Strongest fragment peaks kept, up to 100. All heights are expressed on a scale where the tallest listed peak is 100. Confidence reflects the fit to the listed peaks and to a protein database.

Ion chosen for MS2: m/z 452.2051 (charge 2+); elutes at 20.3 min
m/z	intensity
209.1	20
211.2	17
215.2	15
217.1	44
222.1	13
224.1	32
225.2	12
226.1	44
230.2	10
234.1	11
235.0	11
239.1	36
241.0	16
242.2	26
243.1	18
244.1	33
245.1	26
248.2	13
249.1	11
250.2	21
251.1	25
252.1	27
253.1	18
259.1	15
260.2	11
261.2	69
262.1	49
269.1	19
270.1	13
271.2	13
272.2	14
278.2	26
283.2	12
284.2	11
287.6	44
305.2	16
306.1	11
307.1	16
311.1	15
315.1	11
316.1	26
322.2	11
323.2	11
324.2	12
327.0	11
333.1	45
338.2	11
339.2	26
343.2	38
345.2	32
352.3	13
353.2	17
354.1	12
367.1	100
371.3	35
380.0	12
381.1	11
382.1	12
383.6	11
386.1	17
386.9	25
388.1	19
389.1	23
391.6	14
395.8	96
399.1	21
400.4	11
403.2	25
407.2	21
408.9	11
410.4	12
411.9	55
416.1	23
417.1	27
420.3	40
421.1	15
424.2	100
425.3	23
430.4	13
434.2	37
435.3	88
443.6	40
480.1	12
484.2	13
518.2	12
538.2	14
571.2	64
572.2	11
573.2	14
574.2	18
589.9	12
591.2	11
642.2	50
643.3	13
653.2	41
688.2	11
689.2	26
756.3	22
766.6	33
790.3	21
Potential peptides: {"M(ox)NAFYNK": "99%"}
Elemental formula: C40H58N10O12S
Calculated mass: 902.3956 Da
Precursor mass error: +0.0 ppm
Cleavages seen: 5 of 6
Organism: Bacillus subtilis
Order not shown by the fragments: N6-K7
Annotated peaks:
| m/z | ion |
|---|---|
| 234.1 | a2 |
| 244.1 | b2-H2O |
| 261.2 | y2 |
| 305.2 | a3 |
| 315.1 | b3-H2O |
| 316.1 | b3-NH3 |
| 333.1 | b3 |
| 407.2 | y3-NH3 |
| 424.2 | y3 |
| 425.3 | y3 M+1 |
| 443.6 | p-H2O++ |
| 480.1 | b4 |
| 571.2 | y4 |
| 572.2 | y4 M+1 |
| 642.2 | y5 |
| 756.3 | y6 |

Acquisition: Biological source: Bacillus subtilis subsp. subtilis NCIB 3610 = ATCC 6051 = DSM 10. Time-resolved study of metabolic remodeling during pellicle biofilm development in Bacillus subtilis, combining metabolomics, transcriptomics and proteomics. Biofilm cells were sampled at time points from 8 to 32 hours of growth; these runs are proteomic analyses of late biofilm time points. Sample details: strain: NCIB 3610; material: pellicle biofilm cells; time: 32 h. The digesting enzyme was trypsin. Fragmentation was carried out by HCD. Expect fragment mass errors of up to 0.5 m/z.